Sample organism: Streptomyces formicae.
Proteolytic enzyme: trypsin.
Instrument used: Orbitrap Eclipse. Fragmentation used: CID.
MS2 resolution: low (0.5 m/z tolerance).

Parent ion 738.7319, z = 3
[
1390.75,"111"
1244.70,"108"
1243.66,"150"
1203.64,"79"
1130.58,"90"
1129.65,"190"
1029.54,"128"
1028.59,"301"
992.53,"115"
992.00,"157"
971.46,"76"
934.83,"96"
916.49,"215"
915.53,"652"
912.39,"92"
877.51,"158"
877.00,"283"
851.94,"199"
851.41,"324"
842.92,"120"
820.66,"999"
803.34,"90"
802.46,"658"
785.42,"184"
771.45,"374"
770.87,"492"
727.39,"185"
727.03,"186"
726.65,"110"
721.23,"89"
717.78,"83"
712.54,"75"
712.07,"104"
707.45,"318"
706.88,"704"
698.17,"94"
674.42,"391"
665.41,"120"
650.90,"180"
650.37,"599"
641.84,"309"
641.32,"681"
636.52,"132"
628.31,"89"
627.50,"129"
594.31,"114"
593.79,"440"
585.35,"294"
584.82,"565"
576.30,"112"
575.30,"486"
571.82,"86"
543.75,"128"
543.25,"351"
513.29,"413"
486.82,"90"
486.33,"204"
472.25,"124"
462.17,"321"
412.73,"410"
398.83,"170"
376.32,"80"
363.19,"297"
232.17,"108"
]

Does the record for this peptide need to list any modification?
Yes. Mods: a TMTpro tag on the N-terminus.

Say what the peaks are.
y2+ (232.17); b4++ (363.19); b1+ (376.32); b5++ (412.73); y4+ (462.17); b6++ (486.33); b2+ (513.29); b7++ (543.25); y5+ (575.30); y5+ 13C (576.30); b8-H2O++ (584.82); b8++ (593.79); b9-H2O++ (641.32); b9++ (650.37); y6+ (674.42); b10++ (706.88); b11++ (770.87); y7-NH3+ (785.42); y7+ (802.46); y7+ 13C (803.34); b12++ (820.66); y15++ (851.41); b13++ (877.00); y8+ (915.53); y8+ 13C (916.49); b14++ (934.83); b6+ (971.46); b15++ (992.00); y9+ (1028.59); y9+ 13C (1029.54); y10+ (1129.65); y10+ 13C (1130.58); y11+ (1243.66); y11+ 13C (1244.70); y12+ (1390.75)

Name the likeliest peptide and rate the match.
[TMTpro]-AHPDVFNTLLQVLDDGR
ID confidence: near certain, 99%
Also possible: none found

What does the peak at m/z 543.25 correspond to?
The signal at m/z 543.25 is annotated b7++: the first 7 residues (AHPDVFN), charge 2+.

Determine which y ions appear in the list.
y2, y4, y5, y6, y7, y8, y9, y10, y11, y12 and y15.